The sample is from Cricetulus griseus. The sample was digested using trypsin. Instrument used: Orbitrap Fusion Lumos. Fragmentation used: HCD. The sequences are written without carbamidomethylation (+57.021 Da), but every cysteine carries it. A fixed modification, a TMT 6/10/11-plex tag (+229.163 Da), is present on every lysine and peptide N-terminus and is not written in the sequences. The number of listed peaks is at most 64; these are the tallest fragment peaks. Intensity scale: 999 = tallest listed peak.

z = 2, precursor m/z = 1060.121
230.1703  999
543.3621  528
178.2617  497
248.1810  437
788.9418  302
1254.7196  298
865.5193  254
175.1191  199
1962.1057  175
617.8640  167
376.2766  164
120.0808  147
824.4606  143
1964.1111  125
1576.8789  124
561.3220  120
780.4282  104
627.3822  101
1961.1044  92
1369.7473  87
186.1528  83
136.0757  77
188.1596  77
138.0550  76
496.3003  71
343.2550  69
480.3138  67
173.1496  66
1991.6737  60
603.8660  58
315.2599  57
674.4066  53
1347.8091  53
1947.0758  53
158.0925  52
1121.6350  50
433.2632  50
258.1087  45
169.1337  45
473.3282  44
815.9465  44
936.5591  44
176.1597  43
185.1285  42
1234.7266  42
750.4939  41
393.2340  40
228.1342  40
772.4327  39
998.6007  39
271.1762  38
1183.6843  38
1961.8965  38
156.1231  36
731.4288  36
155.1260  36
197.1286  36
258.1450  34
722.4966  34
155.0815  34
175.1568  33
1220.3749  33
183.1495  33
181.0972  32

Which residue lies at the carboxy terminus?
Arginine (R)

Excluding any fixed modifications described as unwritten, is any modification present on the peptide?
No modifications to list.

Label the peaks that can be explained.
175.1191 (y1), 543.3621 (y5), 772.4327 (y7), 998.6007 (y9), 1183.6843 (y11), 1254.7196 (y12), 1369.7473 (y13), 393.2340 (b1), 750.4939 (b2), 865.5193 (b3), 936.5591 (b4), 1121.6350 (b6), 1234.7266 (b7), 617.8640 (b7^2), 1347.8091 (b8), 674.4066 (b8^2), 731.4288 (b9^2), 1576.8789 (b10), 788.9418 (b10^2), 824.4606 (b11^2), 158.0925 (y1-NH3), 271.1762 (y2-NH3), 780.4282 (b10-NH3^2), 815.9465 (b11-NH3^2), 722.4966 (a2), 185.1285 (internal AL), 228.1342 (internal NL), 258.1087 (internal DAA), 136.0757 (immonium Y), 230.1703 (tag ion)

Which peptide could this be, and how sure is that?
YKDAANLLNDALAIR
Estimated confidence: 0.99

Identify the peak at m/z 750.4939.
The identity of the m/z 750.4939 peak is b2: the first 2 residues (YK), charge 1+.

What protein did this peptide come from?
Kinesin light chain (Klc1, A0A9J7H2Q7), residues 307 to 321 (other genes whose proteins hold it: 6).

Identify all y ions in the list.
y1, y5, y7, y9, y11, y12 and y13.

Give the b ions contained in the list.
b1, b2, b3, b4, b6, b7, b8, b9, b10 and b11.